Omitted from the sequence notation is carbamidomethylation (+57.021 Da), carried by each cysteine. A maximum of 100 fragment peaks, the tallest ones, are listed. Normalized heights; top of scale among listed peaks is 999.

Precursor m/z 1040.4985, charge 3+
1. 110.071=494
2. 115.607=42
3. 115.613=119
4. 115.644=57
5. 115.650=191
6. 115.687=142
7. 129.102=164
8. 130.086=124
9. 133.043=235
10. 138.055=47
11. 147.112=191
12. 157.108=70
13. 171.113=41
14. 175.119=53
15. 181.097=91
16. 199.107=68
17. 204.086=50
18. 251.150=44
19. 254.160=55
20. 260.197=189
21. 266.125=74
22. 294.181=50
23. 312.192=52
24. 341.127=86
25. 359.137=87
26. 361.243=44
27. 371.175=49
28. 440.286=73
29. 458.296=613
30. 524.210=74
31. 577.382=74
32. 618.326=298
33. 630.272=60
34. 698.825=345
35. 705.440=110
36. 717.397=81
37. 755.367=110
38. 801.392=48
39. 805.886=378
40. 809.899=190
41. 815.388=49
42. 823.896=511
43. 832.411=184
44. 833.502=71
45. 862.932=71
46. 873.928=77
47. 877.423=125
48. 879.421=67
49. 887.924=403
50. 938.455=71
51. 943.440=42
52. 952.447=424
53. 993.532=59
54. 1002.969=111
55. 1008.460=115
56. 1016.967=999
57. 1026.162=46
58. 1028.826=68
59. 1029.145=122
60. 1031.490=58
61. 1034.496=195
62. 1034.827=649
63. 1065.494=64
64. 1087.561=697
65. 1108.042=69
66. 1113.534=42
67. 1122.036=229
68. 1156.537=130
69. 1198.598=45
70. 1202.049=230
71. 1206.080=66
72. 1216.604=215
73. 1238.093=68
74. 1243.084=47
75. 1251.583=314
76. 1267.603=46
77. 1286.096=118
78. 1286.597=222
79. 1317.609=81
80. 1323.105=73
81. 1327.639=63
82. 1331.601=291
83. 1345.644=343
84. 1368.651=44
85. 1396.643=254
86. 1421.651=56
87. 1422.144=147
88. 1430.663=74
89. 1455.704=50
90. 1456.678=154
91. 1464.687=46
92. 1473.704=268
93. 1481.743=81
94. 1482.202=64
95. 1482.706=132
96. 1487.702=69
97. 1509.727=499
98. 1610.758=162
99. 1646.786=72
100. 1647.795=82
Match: RPPLLQQCCNELHQEEPLCVCPTLK
Certainty: 99%
Modifications: only the fixed ones
Chemical formula: C131H215N39O41S4
Theoretical neutral mass: 3118.4821 Da
Mass error: -2.7 ppm
Matched intensity: 81%
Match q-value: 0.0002
Observed mass: 3118.474 Da
Cleavage: one end was not made by the enzyme
Residues the ladder does not order: P3-L5, C9-N10
Ions assigned: y1 at 147.112 | y2 at 260.197 | y3 at 361.243 | y4 at 458.296 | y5 at 618.326 | y6 at 717.397 | y7 at 877.423 | y9 at 1087.561 | y10 at 1216.604 | y11 at 1345.644 | y12 at 1473.704 | y13 at 1610.758 | y13^2 at 805.886 | y24^2 at 1482.202 | b2 at 254.160 | b5 at 577.382 | b6 at 705.440 | b7 at 833.502 | b8 at 993.532 | b10 at 1267.603 | b11 at 1396.643 | b11^2 at 698.825 | b12 at 1509.727 | b12^2 at 755.367 | b13 at 1646.786 | b13^2 at 823.896 | b14^2 at 887.924 | b15^2 at 952.447 | b16^2 at 1016.967 | b17^2 at 1065.494 | b18^2 at 1122.036 | b19^2 at 1202.049 | b20^2 at 1251.583 | b21^2 at 1331.601 | b23^2 at 1430.663 | y1-18 at 129.102 | y1-17 at 130.086 | y4-18 at 440.286 | y10-18 at 1198.598 | y11-18 at 1327.639 | y12-18 at 1455.704 | y12-17 at 1456.678 | b13-17^2 at 815.388 | b14-17^2 at 879.421 | b15-18^2 at 943.440 | b16-17^2 at 1008.460 | b23-18^2 at 1421.651 | b23-17^2 at 1422.144 | a11 at 1368.651 | prec-18^3 at 1034.496 | prec-17^3 at 1034.827 | internal PT-28 at 171.113 | internal PT-18 at 181.097 | internal PT at 199.107 | internal LH at 251.150 | internal HQ at 266.125 | internal PTL-18 at 294.181 | internal PTL at 312.192 | internal CPT-18 at 341.127 | internal CPT at 359.137 | internal PLC at 371.175 | internal HQEE at 524.210 | internal PLCVC at 630.272 | H immonium at 110.071 | C(cam) immonium at 133.043 | y24^2 13C at 1482.706 | b13 13C at 1647.795

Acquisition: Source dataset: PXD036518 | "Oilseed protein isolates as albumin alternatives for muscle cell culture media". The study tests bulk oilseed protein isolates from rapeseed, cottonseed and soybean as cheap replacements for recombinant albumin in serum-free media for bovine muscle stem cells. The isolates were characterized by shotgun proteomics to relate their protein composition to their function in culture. The protein sample was treated with trypsin for digestion. Spectra were acquired by HCD fragmentation; the instrument was Orbitrap Exploris 480.